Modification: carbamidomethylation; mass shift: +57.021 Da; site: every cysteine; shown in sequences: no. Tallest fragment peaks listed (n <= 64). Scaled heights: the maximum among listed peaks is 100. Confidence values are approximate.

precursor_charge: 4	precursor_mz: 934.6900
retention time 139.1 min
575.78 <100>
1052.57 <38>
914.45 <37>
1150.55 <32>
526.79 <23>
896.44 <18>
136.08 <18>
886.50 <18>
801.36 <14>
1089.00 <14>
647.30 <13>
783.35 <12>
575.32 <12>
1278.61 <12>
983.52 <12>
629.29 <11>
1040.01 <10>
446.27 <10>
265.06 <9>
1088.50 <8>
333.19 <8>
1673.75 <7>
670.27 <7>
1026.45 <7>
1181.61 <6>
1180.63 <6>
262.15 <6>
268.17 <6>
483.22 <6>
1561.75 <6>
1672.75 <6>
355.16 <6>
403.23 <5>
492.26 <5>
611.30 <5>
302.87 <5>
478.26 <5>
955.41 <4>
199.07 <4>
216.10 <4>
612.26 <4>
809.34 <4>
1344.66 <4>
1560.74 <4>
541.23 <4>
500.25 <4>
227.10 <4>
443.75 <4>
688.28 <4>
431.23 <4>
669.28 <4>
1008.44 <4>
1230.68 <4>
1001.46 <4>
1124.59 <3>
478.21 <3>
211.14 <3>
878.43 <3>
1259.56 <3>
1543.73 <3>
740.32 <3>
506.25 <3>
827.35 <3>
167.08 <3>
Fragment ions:
mz,ion
262.15,y2 +SR
333.19,y3 +A
446.27,y4 +L
575.32,y5 +E
886.50,y8 +PTL
443.75,y8^2
1150.55,y10 +PS(+79.97)
575.78,y10^2
611.30,y11^2 +A
1278.61,y12 +G
1088.50,y21^2
688.28,b7
801.36,b8 +L
914.45,b9 +L
1124.59,b11 +PL
1181.61,b12 +G
1344.66,b13 +Y
1560.74,b15 +SE
478.26,y9-H3PO4^2
1052.57,y10-H3PO4
526.79,y10-H3PO4^2
1180.63,y12-H3PO4
541.23,b6-H2O
670.27,b7-H2O
783.35,b8-H2O
896.44,b9-H2O
211.14,int(LP)
216.10,int(GAS)
227.10,int(EP)
265.06,int(PS(+79.97))
268.17,int(PLG)
355.16,int(PEQ)
431.23,int(PLGY)
483.22,int(PEQQ)
612.26,int(PEQQE)
647.30,int(PLGYSE)
669.28,int(PEQQEG)
136.08,imm Y
1089.00,y21^2 13C
1561.75,b15 13C
Top hit: EGSLGDELLPLGYSEPEQQEGASAGAPS(+79.97)PTLELASR (fairly high, 90%)
Modifications: phosphorylation on S28; Elemental formula: C156H248N41O63P; Calculated mass: 3734.7200 Da; Precursor error: +2.9 ppm; Matched intensity: 81%; Cleavages seen: 15 of 35; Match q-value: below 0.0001; Protein's organism: Homo sapiens; Precursor neutral mass: 3734.731 Da; Order taken from the database: E1-E7, P10-L11, S14-E15, P16-A24, P27-S28, P29-L31, S35-R36

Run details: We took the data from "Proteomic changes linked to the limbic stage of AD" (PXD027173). Source species: Homo sapiens. Sample conditions: material: brain tissue, entorhinal cortex; clinical group: Alzheimer's disease (Braak stage III-IV); extract: Fe(III)-IMAC phosphopeptide enrichment. The digesting enzyme was trypsin. Setup: Q Exactive HF, HCD.